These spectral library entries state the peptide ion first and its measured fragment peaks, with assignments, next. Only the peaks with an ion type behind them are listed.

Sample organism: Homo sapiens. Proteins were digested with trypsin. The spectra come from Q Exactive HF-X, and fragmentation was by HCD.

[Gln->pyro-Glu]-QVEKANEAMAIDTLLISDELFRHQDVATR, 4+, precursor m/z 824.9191
229.117 6 internal VE
300.155 7 internal AID
312.155 10 a3
427.206 6 b8^2
446.271 19 y4
492.723 7 b9^2
528.243 19 b10^2
539.282 7 b5
584.782 12 b11^2
683.816 6 b13-18^2
686.356 16 y11^2
689.352 6 y6
692.822 18 b13^2
740.355 8 b14-18^2
740.857 8 b14-17^2
743.870 17 y12^2
782.366 11 b7
787.386 71 y13^2
843.928 100 y14^2
853.403 25 b8
900.471 97 y15^2
957.018 25 y16^2
984.444 22 b9
1007.536 22 y17^2
1055.476 39 b10
1065.053 49 y18^2
1113.077 7 y19-17^2
1121.600 17 y19^2
1157.105 10 y20^2
1157.603 16 y20^2 13C
1168.561 10 b11
1283.582 9 b12
1384.622 7 b13
Confidence in the match: very high, 99%

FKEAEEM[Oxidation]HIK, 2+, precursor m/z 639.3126
110.072 72 Imm-H
120.081 9 Imm-F
129.102 100 y1-18
130.086 4 y1-17
147.113 10 y1
260.196 3 y2
276.171 16 b2
397.255 3 y3
405.214 8 b3
509.718 3 b8^2
533.780 3 y9-64^2
565.783 11 y9^2
607.314 8 p-64^2
873.415 8 y7
938.463 11 y8-64
984.457 3 y8-18
1002.459 19 y8
1066.553 3 y9-64
Confidence in the match: very high, 99%

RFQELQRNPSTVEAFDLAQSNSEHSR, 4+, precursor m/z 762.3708
229.117 4 internal VE
262.151 7 y2
263.102 8 internal FD
334.138 5 internal AFD
399.209 8 y3
408.681 6 y7^2
463.706 6 y8-18^2
464.197 8 y8-17^2
472.710 6 y8^2
508.230 8 y9^2
528.248 5 y4
529.264 5 b13^3
536.782 4 b8^2
552.947 4 b14^3
564.768 4 y10^2
615.285 8 y5
679.353 10 b11^2
728.886 16 b12^2
729.322 14 y6
757.864 4 p-18^4
758.122 11 p-17^4
758.370 9 p-17^4 13C
793.406 30 b13^2
799.328 5 y7-17
816.357 42 y7
828.925 34 b14^2
902.454 7 b15^2
902.958 9 b15^2 13C
927.389 9 y8-17
944.416 33 y8
951.451 4 b16-17^2
959.974 100 b16^2
998.428 7 y9-17
1015.454 22 y9
1016.501 23 b17^2
1052.036 21 b18^2
1116.049 5 b19^2
Confidence in the match: very high, 99%

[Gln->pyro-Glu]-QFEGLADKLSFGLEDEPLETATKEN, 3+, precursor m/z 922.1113
231.114 23 a2
244.092 28 y2-18
245.076 27 y2-17
259.107 32 b2
340.185 29 internal EPL
390.196 39 y3
445.171 81 b4
491.240 46 y4
501.754 62 y9^2
530.254 28 a5
558.248 38 b5
663.325 55 y6
792.366 57 y7
905.443 30 y8
985.480 51 b9
1002.498 100 y9
1072.519 30 b10
1246.562 25 y11
1762.826 22 b16
Confidence in the match: very high, 99%